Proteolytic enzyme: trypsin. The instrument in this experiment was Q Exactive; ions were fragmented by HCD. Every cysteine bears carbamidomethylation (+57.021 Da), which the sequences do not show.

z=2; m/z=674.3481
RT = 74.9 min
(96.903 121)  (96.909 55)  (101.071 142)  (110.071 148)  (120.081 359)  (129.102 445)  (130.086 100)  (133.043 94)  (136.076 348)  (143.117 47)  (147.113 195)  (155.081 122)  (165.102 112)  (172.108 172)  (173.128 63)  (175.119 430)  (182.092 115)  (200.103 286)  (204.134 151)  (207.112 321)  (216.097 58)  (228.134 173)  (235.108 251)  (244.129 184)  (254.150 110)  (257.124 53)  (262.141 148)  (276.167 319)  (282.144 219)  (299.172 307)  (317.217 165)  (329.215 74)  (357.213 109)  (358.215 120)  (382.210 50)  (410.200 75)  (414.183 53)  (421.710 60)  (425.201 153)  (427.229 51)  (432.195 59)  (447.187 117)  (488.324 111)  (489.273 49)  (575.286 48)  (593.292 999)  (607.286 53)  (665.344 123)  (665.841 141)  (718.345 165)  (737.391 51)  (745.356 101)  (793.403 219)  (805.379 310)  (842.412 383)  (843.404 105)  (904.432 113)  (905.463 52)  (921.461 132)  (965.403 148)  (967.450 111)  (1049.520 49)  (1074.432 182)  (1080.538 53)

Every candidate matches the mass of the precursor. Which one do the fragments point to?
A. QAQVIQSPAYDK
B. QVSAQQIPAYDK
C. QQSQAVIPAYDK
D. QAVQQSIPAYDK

Candidate D, QAVQQSIPAYDK.

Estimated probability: 99%
Interpreted peaks: y1 +K 147.113, y2 +D 262.141, y3 +Y 425.201, y5 +PA 593.292, y7 +SI 793.403, y8 +Q 921.461, y9 +Q 1049.520, b2 +QA 200.103, b3 +V 299.172, b4 +Q 427.229, y1-H2O 129.102, y1-NH3 130.086, y2-H2O 244.129, y5-H2O 575.286, y8-NH3 904.432, b2-H2O 182.092, b3-NH3 282.144, b4-NH3 410.200, b7-H2O 737.391, a1 101.071, a2 172.108, p-H2O(2+) 665.344, p-NH3(2+) 665.841, internal AY-CO 207.112, internal QS 216.097, internal VQ 228.134, internal AY 235.108, internal QQ 257.124, internal PAYD 447.187, imm(Y) 136.076